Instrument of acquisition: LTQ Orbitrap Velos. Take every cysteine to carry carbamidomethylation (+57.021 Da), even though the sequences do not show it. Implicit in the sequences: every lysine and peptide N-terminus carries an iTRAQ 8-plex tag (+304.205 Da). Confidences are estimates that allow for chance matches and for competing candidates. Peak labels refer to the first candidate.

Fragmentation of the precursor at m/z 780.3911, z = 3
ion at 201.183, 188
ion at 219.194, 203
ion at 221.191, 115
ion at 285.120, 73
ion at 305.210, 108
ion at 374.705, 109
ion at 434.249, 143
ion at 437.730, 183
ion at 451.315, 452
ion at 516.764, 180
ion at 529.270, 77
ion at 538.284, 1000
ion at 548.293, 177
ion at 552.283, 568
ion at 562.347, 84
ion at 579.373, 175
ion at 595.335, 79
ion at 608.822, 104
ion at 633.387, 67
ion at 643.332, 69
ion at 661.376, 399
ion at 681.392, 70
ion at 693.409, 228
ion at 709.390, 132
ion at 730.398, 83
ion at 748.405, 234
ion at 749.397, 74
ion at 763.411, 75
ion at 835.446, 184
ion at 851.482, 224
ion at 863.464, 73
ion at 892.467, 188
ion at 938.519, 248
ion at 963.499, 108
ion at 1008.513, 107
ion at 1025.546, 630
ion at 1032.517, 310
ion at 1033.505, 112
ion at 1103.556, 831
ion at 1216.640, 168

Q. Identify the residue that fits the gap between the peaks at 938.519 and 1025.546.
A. The residue matching the gap of 87.027 is serine (S), residue mass 87.032.

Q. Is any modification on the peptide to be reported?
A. Yes, list phosphorylation on S8.

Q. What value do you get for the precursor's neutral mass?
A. 2338.151 Da; that is (m/z − 1.00728) times 3.

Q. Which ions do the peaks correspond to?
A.
ion	m/z
whole tag	305.210
b1	434.249
y1	451.315
b2	548.293
y2-NH3	562.347
y2	579.373
a3	633.387
b3	661.376
y3	693.409
b4-H2O	730.398
b4	748.405
b4 M+1	749.397
y4-NH3	763.411
b5	835.446
y5	851.482
b6	892.467
y6	938.519
b7	963.499
y7-NH3	1008.513
y7	1025.546
b8-H3PO4	1032.517
b8-H3PO4 M+1	1033.505
b9-H3PO4	1103.556
b10-H3PO4	1216.640

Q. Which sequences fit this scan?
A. ENISSGAS[+79.9663]AISSASNQK
Probability correct: 99%
Not ruled out: none

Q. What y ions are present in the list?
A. y1, y2, y3, y5, y6 and y7.

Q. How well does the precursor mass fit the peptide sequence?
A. The m/z should be 780.3948 in theory, so the error is -4.8 ppm.

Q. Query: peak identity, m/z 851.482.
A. The ion y5 accounts for m/z 851.482: the last 5 residues (ASNQK), charge 1+.